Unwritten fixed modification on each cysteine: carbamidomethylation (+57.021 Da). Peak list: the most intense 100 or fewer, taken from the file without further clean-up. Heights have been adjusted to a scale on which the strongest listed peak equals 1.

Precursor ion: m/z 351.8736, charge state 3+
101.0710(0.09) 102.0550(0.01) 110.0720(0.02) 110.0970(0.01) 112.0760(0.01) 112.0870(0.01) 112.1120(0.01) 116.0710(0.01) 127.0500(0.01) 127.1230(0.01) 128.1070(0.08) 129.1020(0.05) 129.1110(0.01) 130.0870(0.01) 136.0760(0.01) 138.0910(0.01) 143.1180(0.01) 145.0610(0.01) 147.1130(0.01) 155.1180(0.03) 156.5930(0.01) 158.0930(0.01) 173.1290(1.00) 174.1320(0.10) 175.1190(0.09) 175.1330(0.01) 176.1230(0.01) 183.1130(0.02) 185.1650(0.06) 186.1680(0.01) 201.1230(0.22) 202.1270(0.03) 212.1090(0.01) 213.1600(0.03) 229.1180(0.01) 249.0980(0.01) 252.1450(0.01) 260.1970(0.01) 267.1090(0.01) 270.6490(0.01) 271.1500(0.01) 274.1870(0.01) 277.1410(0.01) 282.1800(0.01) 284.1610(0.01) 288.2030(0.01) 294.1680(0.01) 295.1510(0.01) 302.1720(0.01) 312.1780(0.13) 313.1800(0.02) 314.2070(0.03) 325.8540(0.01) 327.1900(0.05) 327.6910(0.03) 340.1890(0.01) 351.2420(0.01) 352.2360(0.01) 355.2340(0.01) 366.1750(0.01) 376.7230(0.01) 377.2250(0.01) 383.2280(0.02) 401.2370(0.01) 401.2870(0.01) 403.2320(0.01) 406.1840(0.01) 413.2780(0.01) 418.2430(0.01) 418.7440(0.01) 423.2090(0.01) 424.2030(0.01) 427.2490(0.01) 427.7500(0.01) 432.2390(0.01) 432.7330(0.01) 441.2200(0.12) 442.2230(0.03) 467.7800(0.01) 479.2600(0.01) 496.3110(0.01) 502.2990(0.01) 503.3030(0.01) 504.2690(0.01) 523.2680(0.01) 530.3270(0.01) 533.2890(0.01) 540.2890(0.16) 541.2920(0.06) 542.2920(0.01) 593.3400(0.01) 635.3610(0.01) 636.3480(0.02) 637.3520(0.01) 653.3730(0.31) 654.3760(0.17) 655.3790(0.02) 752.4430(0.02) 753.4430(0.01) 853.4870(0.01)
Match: TVTVLVEHR (confidence 99%)
Modified residues: none
Formula: C46H80N14O14
Calculated monoisotopic mass: 1052.5978 Da
Mass error: +1.1 ppm
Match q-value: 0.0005
Species: Burkholderia thailandensis
Residues the ladder does not order: T1-V2
Interpreted peaks: immonium E = 102.0550 | immonium H = 110.0720 | immonium R-NH3 = 112.0870 | y2^2 = 156.5930 | y1-NH3 = 158.0930 | a2 = 173.1290 | a2+i = 174.1320 | y1 = 175.1190 | a2+2i = 175.1330 | y1+i = 176.1230 | b2-H2O = 183.1130 | internal VL-CO = 185.1650 | internal VL-CO+i = 186.1680 | b2 = 201.1230 | b2+i = 202.1270 | y3-H2O^2 = 212.1090 | internal VL = 213.1600 | internal VE = 229.1180 | internal EH-H2O = 249.0980 | internal EH = 267.1090 | y4^2 = 270.6490 | y4^2+i = 271.1500 | b3-H2O = 284.1610 | y2-H2O = 294.1680 | y2-NH3 = 295.1510 | b3 = 302.1720 | y2 = 312.1780 | y2+i = 313.1800 | internal TVL = 314.2070 | y5^2 = 327.1900 | y5^2+i = 327.6910 | internal VEH = 366.1750 | y6^2 = 376.7230 | y6^2+i = 377.2250 | b4-H2O = 383.2280 | b4 = 401.2370 | internal VTVL = 413.2780 | y7-H2O^2 = 418.2430 | y3-H2O = 423.2090 | y7^2 = 427.2490 | y3 = 441.2200 | y3+i = 442.2230 | y8-H2O^2 = 467.7800 | internal LVEH = 479.2600 | b5-H2O = 496.3110 | y4-NH3 = 523.2680 | y4 = 540.2890 | y4+i = 541.2920 | y4+2i = 542.2920 | y5-H2O = 635.3610 | y5-NH3 = 636.3480 | y5-NH3+i = 637.3520 | y5 = 653.3730 | y5+i = 654.3760 | y5+2i = 655.3790 | y6 = 752.4430 | y6+i = 753.4430 | y7 = 853.4870

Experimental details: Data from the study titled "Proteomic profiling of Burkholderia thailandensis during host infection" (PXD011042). Species in the dataset: Homo sapiens and Burkholderia thailandensis. Conditions of this sample: extract: total lysate (input); fraction: gel band 9. Peptides were produced with trypsin as the protease. The instrument was Q Exactive.